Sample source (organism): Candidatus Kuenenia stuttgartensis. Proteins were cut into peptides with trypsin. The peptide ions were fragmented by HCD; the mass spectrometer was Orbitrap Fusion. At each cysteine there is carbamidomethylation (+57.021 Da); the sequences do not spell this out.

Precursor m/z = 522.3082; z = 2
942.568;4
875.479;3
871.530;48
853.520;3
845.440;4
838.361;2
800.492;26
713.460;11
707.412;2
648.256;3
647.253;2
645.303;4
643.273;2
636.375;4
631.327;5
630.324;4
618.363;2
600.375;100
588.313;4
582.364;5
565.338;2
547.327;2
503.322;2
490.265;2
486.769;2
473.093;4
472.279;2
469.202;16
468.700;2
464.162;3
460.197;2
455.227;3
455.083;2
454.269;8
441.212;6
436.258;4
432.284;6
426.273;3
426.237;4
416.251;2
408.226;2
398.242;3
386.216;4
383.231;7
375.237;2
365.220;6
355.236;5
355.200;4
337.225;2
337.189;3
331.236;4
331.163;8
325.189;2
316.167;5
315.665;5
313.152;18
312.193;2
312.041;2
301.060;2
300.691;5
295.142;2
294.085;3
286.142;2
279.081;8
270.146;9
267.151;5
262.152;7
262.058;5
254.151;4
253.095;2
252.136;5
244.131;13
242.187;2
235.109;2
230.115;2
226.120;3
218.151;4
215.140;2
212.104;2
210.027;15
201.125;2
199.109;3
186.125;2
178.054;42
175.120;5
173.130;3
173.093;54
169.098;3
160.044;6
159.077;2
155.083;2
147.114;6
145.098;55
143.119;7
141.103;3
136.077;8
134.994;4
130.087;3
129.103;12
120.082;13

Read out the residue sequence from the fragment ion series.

The uncharged mass of the precursor at m/z 522.3082 (2+) is 1042.602 Da.

From the C-terminus, the y series, with water plus one proton (19.018) as its origin:
y1 147.114: +128.096 = K
y2 218.151: +71.037 = A
y3 331.236: +113.085 = L/I
y4 432.284: +101.048 = T
y5 503.322: +71.038 = A
y6 600.375: +97.053 = P
y7 713.460: +113.085 = L/I
y8 800.492: +87.032 = S
y9 871.530: +71.038 = A
y10 942.568: +71.038 = A
Last y ion to MH+: 101.04 = T

The b ions, taken from the N-terminus, build up from a proton (1.007):
b2 173.093: +172.086 = a gap (could be A + T, in either order)
b3 244.131: +71.038 = A
b4 331.163: +87.032 = S

The peptide matched here is TAASIPATIAK; its mass is calculated as 1042.602 Da. Telling L from I takes more than these masses.

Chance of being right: 0.99
What each peak is: 129.103 y_1-H2O+; 130.087 y_1-NH3+; 141.103 internal PA-CO; 145.098 a_2+; 147.114 y_1+; 155.083 b_2-H2O+; 159.077 internal AS; 169.098 internal PA; 173.093 b_2+; 201.125 y_2-NH3+; 212.104 internal AAS-H2O; 215.140 internal TI; 218.151 y_2+; 226.120 b_3-H2O+; 230.115 internal AAS; 244.131 b_3+; 252.136 internal PAT-H2O; 270.146 internal PAT; 300.691 y_6++; 313.152 b_4-H2O+; 331.163 b_4+; 331.236 y_3+; 383.231 internal IPAT; 426.237 b_5-H2O+; 432.284 y_4+; 454.269 internal PATIA; 503.322 y_5+; 582.364 y_6-H2O+; 600.375 y_6+; 713.460 y_7+; 800.492 y_8+; 853.520 y_9-H2O+; 871.530 y_9+; 942.568 y_10+